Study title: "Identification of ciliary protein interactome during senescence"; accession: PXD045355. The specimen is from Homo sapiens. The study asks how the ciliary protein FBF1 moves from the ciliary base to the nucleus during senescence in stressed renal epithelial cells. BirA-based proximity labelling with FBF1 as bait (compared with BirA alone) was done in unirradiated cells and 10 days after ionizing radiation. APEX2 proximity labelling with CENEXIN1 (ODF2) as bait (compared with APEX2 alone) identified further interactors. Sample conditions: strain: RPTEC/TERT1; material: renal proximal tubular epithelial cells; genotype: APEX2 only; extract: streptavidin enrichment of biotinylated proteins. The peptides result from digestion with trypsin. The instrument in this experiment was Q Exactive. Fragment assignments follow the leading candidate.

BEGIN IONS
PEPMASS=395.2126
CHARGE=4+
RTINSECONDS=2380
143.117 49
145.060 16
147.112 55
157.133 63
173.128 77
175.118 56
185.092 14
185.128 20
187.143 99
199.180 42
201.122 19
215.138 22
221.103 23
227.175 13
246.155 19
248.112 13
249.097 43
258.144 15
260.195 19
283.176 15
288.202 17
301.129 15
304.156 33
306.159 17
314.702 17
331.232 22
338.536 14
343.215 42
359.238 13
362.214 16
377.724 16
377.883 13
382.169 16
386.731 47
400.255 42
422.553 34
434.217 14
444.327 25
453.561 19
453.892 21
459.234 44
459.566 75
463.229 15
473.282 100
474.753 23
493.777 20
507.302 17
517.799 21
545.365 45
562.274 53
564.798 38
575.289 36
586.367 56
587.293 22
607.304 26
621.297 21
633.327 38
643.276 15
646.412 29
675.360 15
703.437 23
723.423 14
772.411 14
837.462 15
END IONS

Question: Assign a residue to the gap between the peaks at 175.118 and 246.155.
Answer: The two peaks differ by 71.037; this matches alanine (A), residue mass 71.037.

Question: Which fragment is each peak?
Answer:
  175.12 y1 +R
  246.16 y2 +A
  359.24 y3 +I
  473.28 y4 +N
  586.37 y5 +L
  723.42 y6 +H
  362.21 y6++
  837.46 y7 +N
  564.80 y9++ +YQ
  633.33 y10++ +H
  422.55 y10+++
  185.13 b2 +AL
  474.75 y8-NH3++
  157.13 a2

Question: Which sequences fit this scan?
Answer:
* ALQHYQNHLNIAR | very high

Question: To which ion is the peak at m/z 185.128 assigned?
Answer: The m/z 185.128 peak is b2, meaning the first 2 residues (AL), charge 1+.